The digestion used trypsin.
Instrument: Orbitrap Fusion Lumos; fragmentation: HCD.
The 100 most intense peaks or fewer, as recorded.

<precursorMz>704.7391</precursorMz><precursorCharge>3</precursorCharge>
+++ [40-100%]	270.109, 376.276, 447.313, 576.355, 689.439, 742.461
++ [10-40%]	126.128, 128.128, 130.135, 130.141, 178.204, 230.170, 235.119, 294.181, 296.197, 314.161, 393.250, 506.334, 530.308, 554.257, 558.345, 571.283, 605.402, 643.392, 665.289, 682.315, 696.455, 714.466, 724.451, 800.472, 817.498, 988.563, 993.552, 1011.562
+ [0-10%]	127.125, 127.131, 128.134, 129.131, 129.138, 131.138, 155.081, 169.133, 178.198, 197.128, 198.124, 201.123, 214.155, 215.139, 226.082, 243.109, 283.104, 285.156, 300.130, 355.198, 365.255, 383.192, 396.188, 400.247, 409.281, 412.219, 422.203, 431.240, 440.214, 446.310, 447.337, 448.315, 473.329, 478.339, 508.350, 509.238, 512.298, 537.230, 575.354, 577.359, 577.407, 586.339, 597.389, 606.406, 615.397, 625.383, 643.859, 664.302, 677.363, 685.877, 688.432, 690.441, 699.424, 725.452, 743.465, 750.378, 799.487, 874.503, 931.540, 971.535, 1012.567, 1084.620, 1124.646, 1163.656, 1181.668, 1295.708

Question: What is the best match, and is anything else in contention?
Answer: HPPVVLVPGDLGNQLEAK(+229.16)
Assignment confidence: high

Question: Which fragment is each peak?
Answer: 376.276 [y_1], 447.313 [y_2], 576.355 [y_3], 689.439 [y_4], 817.498 [y_5], 931.540 [y_6], 988.563 [y_7], 685.877 [y_11²⁺], 235.119 [b_2], 431.240 [b_4], 530.308 [b_5], 643.392 [b_6], 742.461 [b_7], 1011.562 [b_10], 1124.646 [b_11], 1181.668 [b_12], 1295.708 [b_13], 558.345 [y_3-H2O], 799.487 [y_5-H2O], 800.472 [y_5-NH3], 400.247 [y_5-H2O²⁺], 971.535 [y_7-NH3], 1084.620 [y_8-NH3], 677.363 [y_11-NH3²⁺], 314.161 [b_3-H2O], 512.298 [b_5-H2O], 625.383 [b_6-H2O], 724.451 [b_7-H2O], 993.552 [b_10-H2O], 1163.656 [b_12-H2O], 615.397 [a_6], 714.466 [a_7], 155.081 [internal PG], 169.133 [internal PV-CO], 197.128 [internal PV], 243.109 [internal NQ], 270.109 [internal PGD], 285.156 [internal LGN], 294.181 [internal PPV], 296.197 [internal PVV], 300.130 [internal GNQ], 383.192 [internal PGDL], 393.250 [internal PPVV], 409.281 [internal PVVL], 440.214 [internal PGDLG], 506.334 [internal PPVVL], 508.350 [internal PVVLV], 554.257 [internal PGDLGN], 605.402 [internal PPVVLV], 230.170 [whole tag], 126.128 [reporter ion], 127.125 [reporter ion], 127.131 [reporter ion], 128.128 [reporter ion], 128.134 [reporter ion], 129.131 [reporter ion], 129.138 [reporter ion], 130.135 [reporter ion], 130.141 [reporter ion], 131.138 [reporter ion], 448.315 [y_2 13C], 577.359 [y_3 13C], 606.406 [internal PPVVLV 13C], 690.441 [y_4 13C], 725.452 [b_7-H2O 13C], 743.465 [b_7 13C], 1012.567 [b_10 13C]